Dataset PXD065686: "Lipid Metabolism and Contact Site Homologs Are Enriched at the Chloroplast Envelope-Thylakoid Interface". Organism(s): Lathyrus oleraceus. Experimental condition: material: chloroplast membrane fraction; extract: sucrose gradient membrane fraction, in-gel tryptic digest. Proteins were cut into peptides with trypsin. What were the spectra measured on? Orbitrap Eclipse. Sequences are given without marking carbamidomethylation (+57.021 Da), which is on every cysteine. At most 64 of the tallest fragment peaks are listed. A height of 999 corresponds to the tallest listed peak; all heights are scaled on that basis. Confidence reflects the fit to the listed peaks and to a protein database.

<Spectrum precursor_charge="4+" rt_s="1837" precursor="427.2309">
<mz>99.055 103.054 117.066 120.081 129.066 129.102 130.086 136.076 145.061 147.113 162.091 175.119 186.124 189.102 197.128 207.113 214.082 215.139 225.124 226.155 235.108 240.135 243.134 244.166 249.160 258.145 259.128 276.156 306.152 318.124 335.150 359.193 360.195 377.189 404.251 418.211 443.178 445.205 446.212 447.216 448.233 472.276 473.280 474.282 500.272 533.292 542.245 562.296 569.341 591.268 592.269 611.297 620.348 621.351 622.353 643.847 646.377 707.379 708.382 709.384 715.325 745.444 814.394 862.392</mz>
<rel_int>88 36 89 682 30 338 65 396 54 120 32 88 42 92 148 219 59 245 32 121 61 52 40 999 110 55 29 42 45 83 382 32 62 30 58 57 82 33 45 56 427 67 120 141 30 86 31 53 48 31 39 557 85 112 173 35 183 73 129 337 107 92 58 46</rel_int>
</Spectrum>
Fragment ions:
* 120.081 = Imm-F
* 129.102 = y1-H2O
* 207.113 = a2
* 646.377 = y5
* 147.113 = y1
* 745.444 = y6
* 533.292 = y4
* 443.178 = internal-PTED
* 130.086 = y1-NH3
* 235.108 = b2
* 404.251 = y3
* 258.145 = y2-H2O
* 862.392 = b8
* 276.156 = y2
* 643.847 = y11 2+
* 542.245 = internal-PTEDV
* 500.272 = internal-LEKE
* 259.128 = y2-NH3
Putative peptide: FSGKPTEDVVLEKEK
Confidence: 0.99
PTMs: none
Formula: C76H124N18O26
Monoisotopic mass: 1704.8934 Da
Cleavages seen: 9 of 14
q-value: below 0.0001
Organism: Pisum sativum
Precursor neutral mass: 1704.894 Da
Residues whose order the peaks leave open: F1-S2, G3-K4, P5-D8